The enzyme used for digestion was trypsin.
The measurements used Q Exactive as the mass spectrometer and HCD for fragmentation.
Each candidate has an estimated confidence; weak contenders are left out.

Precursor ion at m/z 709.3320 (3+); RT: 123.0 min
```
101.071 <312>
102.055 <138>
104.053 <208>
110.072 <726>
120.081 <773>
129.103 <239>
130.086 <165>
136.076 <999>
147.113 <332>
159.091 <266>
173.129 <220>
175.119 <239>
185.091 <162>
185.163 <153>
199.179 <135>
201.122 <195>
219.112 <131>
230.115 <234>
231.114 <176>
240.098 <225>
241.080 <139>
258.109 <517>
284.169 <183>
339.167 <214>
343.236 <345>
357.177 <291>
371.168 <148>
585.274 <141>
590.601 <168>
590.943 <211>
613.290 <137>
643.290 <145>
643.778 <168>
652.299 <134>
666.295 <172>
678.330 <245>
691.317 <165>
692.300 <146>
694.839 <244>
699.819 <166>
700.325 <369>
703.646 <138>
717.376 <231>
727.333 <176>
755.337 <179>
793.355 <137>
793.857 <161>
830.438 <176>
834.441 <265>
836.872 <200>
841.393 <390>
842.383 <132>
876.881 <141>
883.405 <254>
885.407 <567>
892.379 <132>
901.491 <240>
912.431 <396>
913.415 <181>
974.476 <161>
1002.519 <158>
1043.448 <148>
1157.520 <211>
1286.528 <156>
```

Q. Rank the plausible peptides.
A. QEVPSWLENMAYEQHHK
Assignment confidence: very high

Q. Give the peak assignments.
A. 101.071 a1, 102.055 imm. E, 104.053 imm. M, 110.072 imm. H, 129.103 y1-H2O, 130.086 y1-NH3, 136.076 imm. Y, 147.113 y1, 159.091 imm. W, 185.091 internal PS, 230.115 a2, 240.098 b2-H2O, 241.080 b2-NH3, 258.109 b2, 284.169 y2, 339.167 b3-H2O, 357.177 b3, 371.168 internal PSW, 643.778 y10²⁺, 678.330 y5, 691.317 y11-H2O²⁺, 700.325 y11²⁺, 703.646 precursor-NH3³⁺, 727.333 b6, 793.355 y12²⁺, 793.857 y12²⁺ isotope, 836.872 y13²⁺, 841.393 y6, 876.881 y14-NH3²⁺, 885.407 y14²⁺, 912.431 y7, 1157.520 y9

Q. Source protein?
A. RNA helicase (DDX3X, A0A8V0XGV3, Gallus gallus), residues 557 to 573 (other genes whose proteins hold it: 1).

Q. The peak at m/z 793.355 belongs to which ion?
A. m/z: 793.355 | Ion: y12²⁺ | Description: the last 12 residues (WLENMAYEQHHK), charge 2+

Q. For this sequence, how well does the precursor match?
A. The error is +2.6 ppm relative to the theoretical m/z of 709.3302.